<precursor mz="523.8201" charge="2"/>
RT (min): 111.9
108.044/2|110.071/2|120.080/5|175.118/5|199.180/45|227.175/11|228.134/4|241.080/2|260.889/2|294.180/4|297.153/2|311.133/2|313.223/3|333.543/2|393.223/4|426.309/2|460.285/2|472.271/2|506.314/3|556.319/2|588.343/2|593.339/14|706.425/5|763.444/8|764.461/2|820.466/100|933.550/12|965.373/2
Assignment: LLGGLSLAFR (99%)
Modified residues: none; Matched intensity: 85%; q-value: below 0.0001; Observed mass: 1045.626 Da
Fragment ions: 120.080 (Imm-F) | 175.118 (y1) | 199.180 (a2) | 227.175 (b2) | 228.134 (internal LGG) | 393.223 (y3) | 593.339 (y5) | 706.425 (y6) | 763.444 (y7) | 820.466 (y8) | 933.550 (y9)

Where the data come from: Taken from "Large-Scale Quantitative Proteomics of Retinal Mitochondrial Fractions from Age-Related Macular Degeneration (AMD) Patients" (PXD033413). The sample analysed here came from Homo sapiens. Sample details: material: retinal pigment epithelium, organelle-enriched fraction; clinical group: no AMD (Minnesota Grading System stage 1). Proteins were cut into peptides with trypsin. For these measurements the instrument was Orbitrap Fusion Lumos.